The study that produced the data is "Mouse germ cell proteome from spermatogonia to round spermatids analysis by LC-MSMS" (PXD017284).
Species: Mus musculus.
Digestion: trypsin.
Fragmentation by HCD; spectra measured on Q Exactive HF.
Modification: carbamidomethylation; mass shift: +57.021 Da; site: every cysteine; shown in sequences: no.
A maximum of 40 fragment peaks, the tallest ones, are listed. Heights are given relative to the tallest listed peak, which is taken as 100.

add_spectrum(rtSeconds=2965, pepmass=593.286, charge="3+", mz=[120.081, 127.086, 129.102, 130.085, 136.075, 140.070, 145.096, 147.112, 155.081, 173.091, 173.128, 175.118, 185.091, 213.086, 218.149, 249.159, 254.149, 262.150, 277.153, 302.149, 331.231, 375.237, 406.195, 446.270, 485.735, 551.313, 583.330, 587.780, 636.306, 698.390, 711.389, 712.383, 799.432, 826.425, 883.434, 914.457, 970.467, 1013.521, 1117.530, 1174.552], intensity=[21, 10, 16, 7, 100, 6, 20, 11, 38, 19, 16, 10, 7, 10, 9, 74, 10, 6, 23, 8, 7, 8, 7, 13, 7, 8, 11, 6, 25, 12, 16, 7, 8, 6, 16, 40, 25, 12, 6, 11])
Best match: YLETPGFSGDGAHALSR (confidence 99%)
PTMs: none | Formula: C78H116N22O26 | Calculated mass: 1776.8431 Da | Matched intensity: 65% | Bonds covered: 13 of 16 | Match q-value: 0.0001 | Residues the ladder does not order: Y1-L2, G9-D10, G11-A12
Fragment ions:
120.081  immonium F
127.086  int(PG-CO)
136.075  immonium Y
155.081  int(PG)
175.118  y1
249.159  a2
262.150  y2
277.153  b2
302.149  int(PGF)
375.237  y3
406.195  b3
446.270  y4
485.735  y10++
583.330  y5
587.780  y12++
636.306  y13++
711.389  y7
883.434  y9
970.467  y10
1117.530  y11
1174.552  y12